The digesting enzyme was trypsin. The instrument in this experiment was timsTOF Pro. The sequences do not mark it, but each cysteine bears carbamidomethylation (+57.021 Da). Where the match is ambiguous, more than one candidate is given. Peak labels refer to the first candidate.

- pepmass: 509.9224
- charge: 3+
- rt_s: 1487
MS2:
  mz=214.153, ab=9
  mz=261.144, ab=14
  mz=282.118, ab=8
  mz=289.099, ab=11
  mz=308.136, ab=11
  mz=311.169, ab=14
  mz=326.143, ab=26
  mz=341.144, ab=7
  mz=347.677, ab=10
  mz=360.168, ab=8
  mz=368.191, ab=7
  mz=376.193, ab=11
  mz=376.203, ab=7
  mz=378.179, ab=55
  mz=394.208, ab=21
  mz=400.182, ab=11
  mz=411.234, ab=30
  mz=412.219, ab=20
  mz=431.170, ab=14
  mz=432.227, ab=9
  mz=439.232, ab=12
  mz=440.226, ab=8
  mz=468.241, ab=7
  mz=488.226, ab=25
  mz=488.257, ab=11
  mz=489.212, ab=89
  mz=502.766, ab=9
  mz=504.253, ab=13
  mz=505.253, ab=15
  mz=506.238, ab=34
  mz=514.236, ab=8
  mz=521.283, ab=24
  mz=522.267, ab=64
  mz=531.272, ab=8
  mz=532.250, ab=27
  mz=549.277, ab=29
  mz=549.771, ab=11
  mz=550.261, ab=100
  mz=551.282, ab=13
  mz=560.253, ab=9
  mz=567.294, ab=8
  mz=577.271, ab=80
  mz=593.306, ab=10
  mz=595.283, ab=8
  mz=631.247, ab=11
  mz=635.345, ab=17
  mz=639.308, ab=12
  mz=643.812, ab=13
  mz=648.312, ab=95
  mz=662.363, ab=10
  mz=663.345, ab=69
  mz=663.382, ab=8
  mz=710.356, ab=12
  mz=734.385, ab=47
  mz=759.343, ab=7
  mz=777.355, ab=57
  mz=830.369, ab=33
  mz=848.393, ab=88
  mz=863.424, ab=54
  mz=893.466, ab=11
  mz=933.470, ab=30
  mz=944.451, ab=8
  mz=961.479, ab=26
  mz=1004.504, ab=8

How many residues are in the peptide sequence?
It has 14 residues.

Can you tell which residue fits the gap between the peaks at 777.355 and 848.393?
Observed difference: 71.038. Matching residue: alanine (A). Residue mass: 71.037.

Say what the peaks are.
378.18: y3 +CAK, 506.24: y4 +Q, 577.27: y5 +A, 648.31: y6 +A, 777.36: y7 +E, 848.39: y8 +A, 961.48: y9 +L, 549.77: y10++ +H, 643.81: y12++ +ST, 567.29: b5, 376.20: b7++ +LA, 360.17: y3-H2O, 488.23: y4-H2O, 489.21: y4-NH3, 560.25: y5-NH3, 759.34: y7-H2O, 830.37: y8-H2O, 944.45: y9-NH3, 311.17: b3-H2O, 412.22: b4-H2O, 549.28: b5-H2O, 550.26: b5-NH3, 662.36: b6-H2O, 663.35: b6-NH3, 734.39: b7-NH3, 863.42: b8-NH3, 933.47: b9-H2O, 1004.50: b10-H2O, 502.77: b10-H2O++, 214.15: a2, 504.25: precursor-NH3+++, 289.10: int QC, 400.18: int EAAQ, 431.17: int AAQC, 439.23: int LSTH

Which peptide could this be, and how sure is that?
QLSTHLAEAAQCAK
Match probability: 99%

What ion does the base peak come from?
At m/z 550.261 the ion is b5-NH3, which denotes the first 5 residues (QLSTH), charge 1+ after loss of ammonia.

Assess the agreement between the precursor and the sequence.
The expected m/z is 509.9243, making the error -3.8 ppm.